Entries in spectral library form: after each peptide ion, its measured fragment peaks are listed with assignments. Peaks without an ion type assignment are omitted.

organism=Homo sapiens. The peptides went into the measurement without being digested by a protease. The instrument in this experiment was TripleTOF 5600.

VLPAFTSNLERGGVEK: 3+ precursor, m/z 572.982
m/z 1504.783 (I=100) "y(14)"
m/z 1336.672 (I=56) "y(12)"
m/z 1407.712 (I=47) "y(13)"
m/z 185.164 (I=38) "a(2)"
m/z 1716.917 (I=34) "precursor"
m/z 129.105 (I=30) "y(1)-H2O"
m/z 213.159 (I=29) "b(2)"
m/z 120.081 (I=24) "immonium F"
m/z 1088.573 (I=21) "y(10)"
m/z 1001.537 (I=15) "y(9)"
m/z 595.314 (I=15) "y(11)++"
m/z 645.367 (I=13) "y(6)"
m/z 1189.616 (I=13) "y(11)"
m/z 774.415 (I=13) "y(7)"
m/z 316.169 (I=10) "internal PAF"
m/z 887.496 (I=10) "y(8)"
m/z 1071.539 (I=10) "y(10)-NH3"
m/z 984.528 (I=9) "y(9)-NH3"
m/z 147.113 (I=7) "y(1)"
m/z 276.160 (I=7) "y(2)"
Reliability: 99%

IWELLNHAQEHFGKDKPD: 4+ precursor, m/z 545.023
m/z 1877.921 (I=100) "y(16)"
m/z 231.096 (I=95) "y(2)"
m/z 110.073 (I=89) "immonium H"
m/z 2063.993 (I=86) "y(17)"
m/z 2177.099 (I=85) "precursor"
m/z 159.091 (I=73) "immonium W"
m/z 429.245 (I=70) "internal GKDK"
m/z 257.138 (I=58) "internal HF-CO"
m/z 272.176 (I=53) "a(2)"
m/z 1859.908 (I=52) "y(16)-H2O"
m/z 316.126 (I=44) "internal WE"
m/z 300.172 (I=40) "b(2)"
m/z 659.337 (I=33) "y(6)"
m/z 1522.710 (I=28) "y(13)"
m/z 252.107 (I=27) "internal NH"
m/z 2045.960 (I=23) "y(17)-H2O"
m/z 626.641 (I=22) "y(16)+++"
m/z 1271.592 (I=20) "y(11)"
m/z 285.136 (I=17) "internal HF"
m/z 448.224 (I=16) "internal FGKD"
m/z 429.216 (I=16) "b(3)"
m/z 1408.659 (I=16) "y(12)"
m/z 244.127 (I=16) "internal KD"
m/z 365.194 (I=15) "internal LNH"
m/z 943.462 (I=15) "y(8)"
m/z 359.191 (I=15) "y(3)"
m/z 288.137 (I=14) "internal WE-CO"
m/z 1748.855 (I=14) "y(15)"
m/z 688.678 (I=14) "y(17)+++"
m/z 806.401 (I=13) "y(7)"
m/z 209.104 (I=13) "internal HA"
m/z 372.229 (I=12) "internal KDK"
Reliability: 99%

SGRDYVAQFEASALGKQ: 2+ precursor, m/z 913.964
m/z 1153.516 (I=100) "b(10)"
m/z 1283.600 (I=99) "a(12)"
m/z 749.361 (I=98) "b(7)"
m/z 877.411 (I=95) "b(8)"
m/z 1355.654 (I=86) "a(13) isotope"
m/z 1311.610 (I=72) "b(12)"
m/z 849.422 (I=69) "a(8)"
m/z 1354.637 (I=65) "a(13)"
m/z 1495.726 (I=64) "b(14)"
m/z 1024.459 (I=59) "b(9)"
m/z 1382.606 (I=59) "b(13)"
m/z 1293.568 (I=57) "b(12)-H2O"
m/z 1496.706 (I=55) "b(14) isotope"
m/z 1154.538 (I=54) "b(10) isotope"
m/z 996.483 (I=54) "a(9)"
m/z 332.190 (I=51) "y(3)"
m/z 147.076 (I=50) "y(1)"
m/z 416.190 (I=47) "b(4)"
m/z 1061.541 (I=43) "y(10)-NH3"
m/z 275.172 (I=41) "y(2)"
m/z 603.337 (I=41) "y(6)"
m/z 120.082 (I=40) "immonium F"
Reliability: 99%

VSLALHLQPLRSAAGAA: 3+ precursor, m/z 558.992
m/z 1575.904 (I=100) "y(16)"
m/z 1488.897 (I=86) "y(15)"
m/z 1054.603 (I=76) "y(11)"
m/z 1585.921 (I=70) "b(16)"
m/z 813.456 (I=69) "y(9)"
m/z 941.513 (I=49) "y(10)"
m/z 1054.637 (I=45) "b(10)-H2O"
m/z 1191.671 (I=45) "y(12)"
m/z 110.073 (I=41) "immonium H"
m/z 744.934 (I=40) "y(15)++"
m/z 251.150 (I=29) "internal LH"
m/z 1375.764 (I=29) "y(14)"
m/z 272.162 (I=24) "internal SLA"
m/z 1457.847 (I=23) "b(14)"
m/z 1514.890 (I=23) "b(15)"
m/z 1304.729 (I=20) "y(13)"
m/z 941.552 (I=20) "b(9)-H2O"
m/z 223.157 (I=18) "internal LH-CO"
m/z 435.269 (I=16) "internal LALH"
m/z 159.110 (I=15) "a(2)"
m/z 187.114 (I=14) "b(2)"
m/z 201.121 (I=13) "internal SL"
m/z 924.521 (I=12) "y(10)-NH3"
m/z 371.226 (I=12) "b(4)"
m/z 282.182 (I=11) "b(3)-H2O"
m/z 621.363 (I=10) "b(6)"
Reliability: 99%